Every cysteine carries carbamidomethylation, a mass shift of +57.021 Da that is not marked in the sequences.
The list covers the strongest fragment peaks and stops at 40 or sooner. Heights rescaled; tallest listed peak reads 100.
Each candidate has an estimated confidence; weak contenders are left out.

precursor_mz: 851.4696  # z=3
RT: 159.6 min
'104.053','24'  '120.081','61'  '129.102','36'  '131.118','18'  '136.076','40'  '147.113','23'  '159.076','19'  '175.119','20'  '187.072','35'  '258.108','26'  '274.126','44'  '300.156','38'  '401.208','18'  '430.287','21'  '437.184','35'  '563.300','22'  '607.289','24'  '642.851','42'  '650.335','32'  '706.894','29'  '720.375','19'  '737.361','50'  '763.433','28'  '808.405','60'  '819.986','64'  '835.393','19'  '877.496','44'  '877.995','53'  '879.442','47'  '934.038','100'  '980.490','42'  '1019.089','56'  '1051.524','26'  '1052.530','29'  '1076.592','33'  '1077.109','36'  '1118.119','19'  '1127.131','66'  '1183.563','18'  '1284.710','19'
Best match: DAITDGIIDLIKPSVIEVDDRVR
Probability correct: 0.99
Formula: C111H190N30O38
Monoisotopic mass: 2551.3857 Da
Cleavages seen: 12 of 22
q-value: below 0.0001
Neutral mass: 2551.387 Da
Order not shown by the fragments: D1-A2, G6-I7, P13-D20, R21-V22
Peak identities: 159.076 a(2), 175.119 y(1), 187.072 b(2), 300.156 b(3), 401.208 b(4), 430.287 y(3), 642.851 y(11)++, 706.894 y(12)++, 763.433 y(13)++, 819.986 y(14)++, 877.496 y(15)++, 877.995 y(15)++ M+1, 934.038 y(16)++, 1019.089 y(18)++, 1076.592 y(19)++, 1118.119 y(20)-H2O++, 1127.131 y(20)++, 1284.710 y(11)
Probably co-isolated: LCYVALDFEQEMATAASSSSLEK/3 at m/z 850.73, with 147.113 y(1), 437.184 b(3), 607.289 b(5), 650.335 y(6), 720.375 b(6), 808.405 y(8), 879.442 y(9), 980.490 y(10), 1051.524 y(11)

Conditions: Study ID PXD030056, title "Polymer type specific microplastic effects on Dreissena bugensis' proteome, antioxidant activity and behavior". The biological source of the sample is Dreissena rostriformis bugensis. Digestive gland lysed in urea/thiourea/CHAPS buffer, sonicated, reduced, alkylated and trypsin-digested in solution; nano-LC on PepMap C18 (50 cm) with 170 min gradient; Q Exactive HF-X data-dependent acquisition, top 15. The sample: material: digestive gland. The peptides result from digestion with trypsin. Recorded on Q Exactive HF-X.